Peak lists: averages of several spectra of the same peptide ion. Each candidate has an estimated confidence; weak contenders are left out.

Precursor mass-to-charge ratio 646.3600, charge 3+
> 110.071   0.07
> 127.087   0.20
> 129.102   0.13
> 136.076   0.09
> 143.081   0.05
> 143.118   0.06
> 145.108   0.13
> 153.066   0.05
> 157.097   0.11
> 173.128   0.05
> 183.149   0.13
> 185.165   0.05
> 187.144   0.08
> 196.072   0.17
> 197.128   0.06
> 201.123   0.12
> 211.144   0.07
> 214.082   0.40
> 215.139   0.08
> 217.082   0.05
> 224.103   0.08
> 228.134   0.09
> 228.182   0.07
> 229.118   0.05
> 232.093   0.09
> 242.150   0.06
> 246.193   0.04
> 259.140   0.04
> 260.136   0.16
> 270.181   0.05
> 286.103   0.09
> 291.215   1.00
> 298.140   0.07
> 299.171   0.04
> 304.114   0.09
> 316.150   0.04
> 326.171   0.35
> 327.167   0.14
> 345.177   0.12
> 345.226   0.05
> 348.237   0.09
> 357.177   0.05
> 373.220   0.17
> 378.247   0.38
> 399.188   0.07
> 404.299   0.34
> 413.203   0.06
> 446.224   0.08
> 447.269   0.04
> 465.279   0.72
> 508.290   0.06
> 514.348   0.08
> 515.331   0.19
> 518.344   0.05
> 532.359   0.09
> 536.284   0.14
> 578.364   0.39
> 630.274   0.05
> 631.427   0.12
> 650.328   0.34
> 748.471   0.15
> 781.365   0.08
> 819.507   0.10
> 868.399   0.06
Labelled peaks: 291.215 (y(1)); 404.299 (y(2)); 532.359 (y(3)); 631.427 (y(4)); 260.136 (b(1)); 373.220 (b(2)); 536.284 (b(3)); 650.328 (b(4)); 781.365 (b(5)); 868.399 (b(6)); 514.348 (y(3)-H2O); 515.331 (y(3)-NH3); 345.226 (a(2)); 508.290 (a(3)); 326.171 (int(PLD)); 413.203 (int(SPLD)); 136.076 (imm. Y); 145.108 (cleaved tag)
Proposed sequence: [+144.1021]-DIYNMSPLDIVQIK[+144.1021], 0.99
Modifications: an iTRAQ 4-plex tag on the N-terminus and an iTRAQ 4-plex tag on K14; Molecular formula: C82[13C]6H145N19[15N]2O25S; Calculated monoisotopic mass: 1936.0583 Da; Explained intensity: 40%

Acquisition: Biological source: Plasmodium falciparum. Dissociation method: HCD.